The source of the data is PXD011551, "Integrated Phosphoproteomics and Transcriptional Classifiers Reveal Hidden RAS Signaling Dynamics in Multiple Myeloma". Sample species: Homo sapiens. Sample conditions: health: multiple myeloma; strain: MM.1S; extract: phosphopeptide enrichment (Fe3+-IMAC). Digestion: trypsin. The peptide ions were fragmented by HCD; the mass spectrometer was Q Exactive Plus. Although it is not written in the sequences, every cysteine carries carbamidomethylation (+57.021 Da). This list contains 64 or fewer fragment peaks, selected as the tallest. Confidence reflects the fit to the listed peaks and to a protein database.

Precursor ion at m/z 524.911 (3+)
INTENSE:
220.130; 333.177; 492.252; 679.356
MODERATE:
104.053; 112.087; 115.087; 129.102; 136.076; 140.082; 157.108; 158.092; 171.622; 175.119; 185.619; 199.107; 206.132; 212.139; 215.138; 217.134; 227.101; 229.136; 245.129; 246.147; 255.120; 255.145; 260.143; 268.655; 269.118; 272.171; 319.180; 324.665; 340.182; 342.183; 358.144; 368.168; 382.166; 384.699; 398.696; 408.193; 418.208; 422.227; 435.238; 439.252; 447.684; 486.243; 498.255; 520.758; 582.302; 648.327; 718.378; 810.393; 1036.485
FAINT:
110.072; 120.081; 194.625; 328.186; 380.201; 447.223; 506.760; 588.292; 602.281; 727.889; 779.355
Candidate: RRGS(ph)PEMPFYPR, 99%
PTMs: phosphorylation on S4
Theoretical neutral mass: 1571.7068 Da
Protein match: PR domain zinc finger protein 1 (PRDM1, O75626)
Location: 285-296
Precursor neutral mass: 1571.711 Da
Order taken from the database: P5-E6
Identified fragments: 175.119 [y1 +R], 272.171 [y2 +P], 435.238 [y3 +Y], 582.302 [y4 +F], 679.356 [y5 +P], 340.182 [y5^2], 810.393 [y6 +M], 1036.485 [y8 +PE], 157.108 [b2^2 +RR], 185.619 [b3^2 +G], 269.118 [b4^2 +S(ph)], 382.166 [b6^2 +PE], 447.684 [b7^2 +M], 158.092 [y1-NH3], 255.145 [y2-NH3], 418.208 [y3-NH3], 439.252 [b4-H3PO4], 220.130 [b4-H3PO4^2], 268.655 [b5-H3PO4^2], 333.177 [b6-H3PO4^2], 398.696 [b7-H3PO4^2], 447.223 [b8-H3PO4^2], 520.758 [b9-H3PO4^2], 492.252 [prec-H3PO4^3], 199.107 [int(PE-CO)], 217.134 [int(PF-CO)], 227.101 [int(PE)], 245.129 [int(PF)], 358.144 [int(PEM)], 408.193 [int(PFY)], 104.053 [imm(M)], 112.087 [imm(R-NH3)], 120.081 [imm(F)], 136.076 [imm(Y)]